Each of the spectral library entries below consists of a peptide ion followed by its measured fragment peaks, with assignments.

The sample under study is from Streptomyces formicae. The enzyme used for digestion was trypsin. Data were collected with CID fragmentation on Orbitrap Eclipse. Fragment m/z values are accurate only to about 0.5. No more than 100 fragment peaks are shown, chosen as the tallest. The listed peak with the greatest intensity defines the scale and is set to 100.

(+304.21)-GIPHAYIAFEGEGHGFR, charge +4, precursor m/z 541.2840
1106.41 = 7 <y(10)>
1035.45 = 5 <y(9)>
930.36 = 5
919.48 = 100
918.47 = 7
888.33 = 11 <y(8)>
844.84 = 5
824.47 = 10
823.92 = 7 <b(13)^2+>
796.34 = 9
795.86 = 22
795.45 = 11 <b(12)^2+>
790.43 = 5
760.36 = 16 <y(7) M+1>
759.36 = 26 <y(7)>
731.39 = 16
730.92 = 18 <b(11)^2+>
728.29 = 27
727.76 = 47
727.30 = 69 <y(13)^2+>
724.42 = 6
719.40 = 7
718.35 = 6 <y(13)-H2O^2+>
702.93 = 27
702.40 = 47 <y(6) or b(10)^2+>
693.39 = 5
692.87 = 13
692.35 = 52
691.81 = 50 <y(12)^2+>
682.92 = 6 <y(12)-H2O^2+>
669.33 = 14
668.35 = 8
667.90 = 6
638.39 = 23
637.81 = 24 <b(9)^2+>
623.92 = 9
610.77 = 16
610.25 = 23 <y(11)^2+>
595.51 = 23
590.31 = 23
579.27 = 21
573.24 = 33 <y(5)>
572.33 = 12 <b(3)>
564.84 = 28
564.28 = 62 <b(8)^2+>
554.33 = 14
553.74 = 21 <y(10)^2+>
532.35 = 20
529.39 = 26
528.81 = 33 <b(7)^2+>
522.94 = 15
522.31 = 24
518.21 = 16 <y(9)^2+>
517.32 = 14
516.74 = 18
516.26 = 13 <y(4)>
514.82 = 15
513.33 = 21
484.17 = 5
476.20 = 16 <b(2) M+1>
475.32 = 71 <b(2)>
472.86 = 19
472.25 = 37 <b(6)^2+>
466.27 = 9
465.74 = 17
460.14 = 43
459.59 = 6
459.19 = 8
458.74 = 22
458.22 = 7
451.27 = 11
450.24 = 10
444.57 = 9
435.66 = 5 <y(8)-H2O^2+>
410.70 = 7
410.28 = 5
404.27 = 9
401.66 = 7
395.66 = 6
391.34 = 19
390.75 = 65 <b(5)^2+>
380.73 = 16
380.18 = 46 <y(7)^2+>
379.20 = 31 <y(3)>
356.09 = 5
355.70 = 19
355.17 = 100 <b(4)^2+>
348.17 = 6
345.20 = 5
341.71 = 11
341.20 = 38
322.18 = 10 <y(2)>
287.66 = 7
287.15 = 15 <y(5)^2+ or b(3)^2+>
277.12 = 5
269.58 = 5
258.58 = 9
235.12 = 5
207.13 = 7
175.08 = 5 <y(1)>
P(correct): 99%

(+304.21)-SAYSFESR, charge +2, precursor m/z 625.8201
1124.52 = 2
1122.41 = 1
1121.49 = 5
1120.49 = 4
1119.54 = 4
1097.60 = 2
1097.09 = 1
1096.51 = 23
1095.54 = 16
1094.53 = 23
1093.54 = 60
1093.16 = 3
1092.52 = 37
1091.51 = 30
1090.51 = 64
1089.50 = 6
1078.63 = 1
1077.54 = 2 <b(7) M+1>
1076.58 = 13 <b(7)>
1075.57 = 3
1073.39 = 2
1072.62 = 1
1021.49 = 10
1019.46 = 4
1018.46 = 2
990.48 = 9 <b(6) M+1>
989.49 = 100 <b(6)>
971.48 = 1
961.57 = 2 <a(6)>
946.40 = 4
891.53 = 7
861.32 = 2 <b(5) M+1>
860.48 = 13 <b(5)>
859.39 = 10 <y(7)>
842.37 = 2
832.50 = 1
788.40 = 6 <y(6)>
776.57 = 1
713.38 = 10 <b(4)>
695.43 = 4 <b(4)-H2O>
617.46 = 2
616.83 = 35 <precursor-H2O^2+>
610.75 = 6
608.65 = 1
608.17 = 4
607.74 = 2
604.73 = 2
601.81 = 4
598.39 = 5 <a(3)>
590.97 = 17
573.28 = 10
572.78 = 1
538.29 = 2
529.74 = 1
521.23 = 1
463.30 = 8 <b(2)>
435.20 = 1
421.62 = 2
392.23 = 7 <b(1)>
374.11 = 1
360.17 = 5
356.08 = 2
348.18 = 1
305.21 = 1
277.14 = 1
263.00 = 1
262.50 = 1
262.10 = 46 <y(2)>
245.07 = 5 <y(2)-NH3>
230.21 = 2
227.16 = 1
P(correct): 99%

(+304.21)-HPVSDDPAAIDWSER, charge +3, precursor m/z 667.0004
1362.64 = 8 <y(12) M+1>
1361.64 = 17 <y(12)>
1274.52 = 9 <y(11)>
1178.59 = 9
1176.58 = 12 <b(9)-H2O>
1175.63 = 5
1159.53 = 8 <y(10)>
1073.48 = 32
1045.47 = 17 <y(9) M+1>
1044.49 = 68 <y(9)>
1013.63 = 8
975.40 = 5
956.45 = 9 <b(6) M+1>
955.47 = 23 <b(6)>
947.47 = 10 <y(8)>
944.51 = 23
922.33 = 20
921.49 = 6
919.44 = 7
877.21 = 6
876.46 = 17 <y(7)>
874.31 = 6
840.83 = 5
840.34 = 7 <b(5)>
806.36 = 8 <y(6) M+1>
805.40 = 23 <y(6)>
803.41 = 5
803.00 = 27
799.21 = 6
792.42 = 7
784.78 = 5
781.46 = 18
779.90 = 15
779.37 = 13 <y(14)^2+>
775.39 = 5
774.88 = 7
774.52 = 6
751.58 = 5
748.43 = 5
712.32 = 9
711.84 = 25 <b(11)^2+>
693.27 = 10
692.51 = 9
692.14 = 13 <y(5)>
661.13 = 7
658.27 = 38
657.83 = 20
655.24 = 11
654.72 = 7
649.31 = 16
645.69 = 14
645.30 = 13 <b(10)-H2O^2+>
641.20 = 9
640.72 = 10
640.28 = 8
631.97 = 25
631.62 = 10
618.21 = 7
614.31 = 7
601.78 = 100
601.27 = 10
598.49 = 19
597.98 = 15 <b(9)^2+>
597.67 = 14
597.26 = 6
596.60 = 7
593.13 = 7
577.22 = 21 <y(4)>
565.03 = 12
564.48 = 10
562.74 = 7
562.24 = 23 <b(8)^2+>
553.25 = 7 <b(8)-H2O^2+>
539.36 = 6 <b(2)>
537.25 = 22
526.70 = 15 <b(7)^2+>
523.28 = 23
522.68 = 29 <y(9)^2+>
507.66 = 11
507.20 = 15
506.70 = 9
478.74 = 37
478.22 = 98 <b(6)^2+>
472.82 = 6
469.27 = 14
451.34 = 23
442.31 = 47 <b(1)>
421.97 = 5
420.74 = 18 <b(5)^2+>
406.20 = 6
388.20 = 6
363.13 = 7
359.17 = 7
354.18 = 7
323.20 = 12
320.11 = 6
319.66 = 9 <b(3)^2+>
306.18 = 5
305.67 = 31
243.05 = 6
P(correct): 99%

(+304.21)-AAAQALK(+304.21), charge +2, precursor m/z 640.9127
1151.65 = 6
1127.61 = 8
1126.68 = 69
1125.72 = 61
1125.19 = 3
1124.65 = 86
1123.69 = 100
1122.67 = 34
1121.66 = 31
1121.05 = 4
1120.64 = 59
1119.75 = 28
1119.34 = 3
1106.58 = 6
1051.71 = 26
1050.62 = 3
1049.59 = 8
1048.61 = 3
976.60 = 14
912.57 = 5
911.45 = 5
906.50 = 5 <y(6) M+1>
905.63 = 55 <y(6)>
883.61 = 5
883.05 = 10
882.52 = 4
881.90 = 4
881.47 = 4
881.07 = 6
880.44 = 6
874.50 = 5
848.56 = 3
845.96 = 3
835.46 = 5 <y(5) M+1>
834.53 = 32 <y(5)>
831.46 = 6 <b(6) M+1>
830.58 = 41 <b(6)>
802.41 = 4
792.36 = 5
774.46 = 15
764.65 = 3 <y(4) M+1>
763.54 = 25 <y(4)>
761.77 = 4
761.09 = 6
748.43 = 5
746.66 = 4
724.44 = 4
717.43 = 37 <b(5)>
658.73 = 10
646.42 = 19 <b(4)>
635.42 = 15 <y(3)>
632.34 = 28
631.85 = 61 <precursor-H2O^2+>
629.92 = 8
628.95 = 15
623.26 = 24
622.78 = 13
620.37 = 13
619.85 = 11
619.37 = 10
618.75 = 9
618.22 = 7
614.99 = 10
614.50 = 11
610.75 = 14
610.12 = 7
605.77 = 75
602.71 = 11
597.09 = 5
596.47 = 8
595.98 = 6
592.00 = 8
591.46 = 7
590.56 = 7
588.42 = 11
585.78 = 5
580.85 = 5
580.37 = 6
576.55 = 5
567.27 = 6
564.43 = 42 <y(2)>
554.91 = 6
543.34 = 5
540.36 = 5
537.62 = 6
519.00 = 7
518.36 = 24 <b(3)>
507.27 = 14
489.01 = 3
451.32 = 64 <y(1)>
447.33 = 29 <b(2)>
446.98 = 3
446.27 = 5
442.24 = 4
376.20 = 39 <b(1)>
369.05 = 4
348.28 = 11 <a(1)>
321.17 = 29
305.16 = 5
230.16 = 9
P(correct): 99%